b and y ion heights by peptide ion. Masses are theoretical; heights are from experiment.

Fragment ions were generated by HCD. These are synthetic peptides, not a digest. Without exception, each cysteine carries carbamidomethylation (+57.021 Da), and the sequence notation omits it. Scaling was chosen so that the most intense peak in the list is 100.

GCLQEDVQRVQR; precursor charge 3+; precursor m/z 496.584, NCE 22
218.0594: 26 (b_2); 331.1435: 6 (b_3);
393.2407: 4 (y_6^2+); 450.7541: 5 (y_7^2+);
459.2020: 1 (b_4); 515.2755: 19 (y_8^2+);
579.3047: 57 (y_9^2+); 635.8467: 100 (y_10^2+)

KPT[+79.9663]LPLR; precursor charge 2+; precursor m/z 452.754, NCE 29
175.1190: 29 (y_1); 226.1550: 100 (b_2);
385.2558: 49 (y_3); 388.7069: 37 (y_6^2+);
407.1690: 3 (b_3); 498.3398: 64 (y_4);
520.2531: 5 (b_4); 730.3899: 5 (b_6);
776.4066: 7 (y_6)

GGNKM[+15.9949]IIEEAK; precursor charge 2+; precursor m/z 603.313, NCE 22
147.1128: 13 (y_1); 218.1499: 26 (y_2);
347.1925: 15 (y_3); 357.1881: 28 (b_4);
476.2351: 37 (y_4); 504.2235: 10 (b_5);
546.2919: 100 (y_9^2+); 574.8026: 68 (y_10^2+);
589.3192: 29 (y_5); 617.3076: 19 (b_6);
702.4033: 21 (y_6); 730.3916: 25 (b_7);
849.4387: 34 (y_7); 859.4342: 14 (b_8);
988.4768: 22 (b_9); 1059.5139: 19 (b_10);
1091.5765: 3 (y_9)

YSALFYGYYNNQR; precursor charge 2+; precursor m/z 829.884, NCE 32
175.1190: 6 (y_1); 251.1026: 8 (b_2);
303.1775: 4 (y_2); 322.1397: 25 (b_3);
417.2205: 6 (y_3); 435.2238: 6 (b_4);
531.2634: 10 (y_4); 582.2922: 3 (b_5);
694.3267: 20 (y_5); 857.3900: 16 (y_6);
914.4115: 90 (y_7); 1077.4749: 100 (y_8);
1224.5432: 79 (y_9); 1337.6273: 14 (y_10);
1408.6644: 7 (y_11); 1495.6964: 2 (y_12)

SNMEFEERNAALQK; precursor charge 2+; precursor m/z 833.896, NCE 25
147.1128: 43 (y_1); 202.0822: 26 (b_2);
275.1714: 69 (y_2); 333.1227: 8 (b_3);
388.2554: 44 (y_3); 459.2926: 21 (y_4);
462.1653: 26 (b_4); 603.3173: 31 (y_10^2+);
604.7537: 16 (b_10^2+); 609.2337: 6 (b_5);
640.2722: 39 (b_11^2+); 644.3726: 6 (y_6);
667.8386: 15 (y_11^2+); 696.8143: 7 (b_12^2+);
733.3588: 26 (y_12^2+); 738.2763: 5 (b_6);
760.8436: 28 (b_13^2+); 790.3803: 6 (y_13^2+);
800.4737: 27 (y_7); 867.3189: 6 (b_7);
929.5163: 22 (y_8); 1023.4200: 7 (b_8);
1058.5588: 18 (y_9); 1137.4629: 15 (b_9);
1205.6273: 27 (y_10); 1208.5001: 23 (b_10);
1279.5372: 65 (b_11); 1334.6699: 8 (y_11);
1392.6212: 100 (b_12); 1465.7104: 5 (y_12);
1520.6798: 32 (b_13)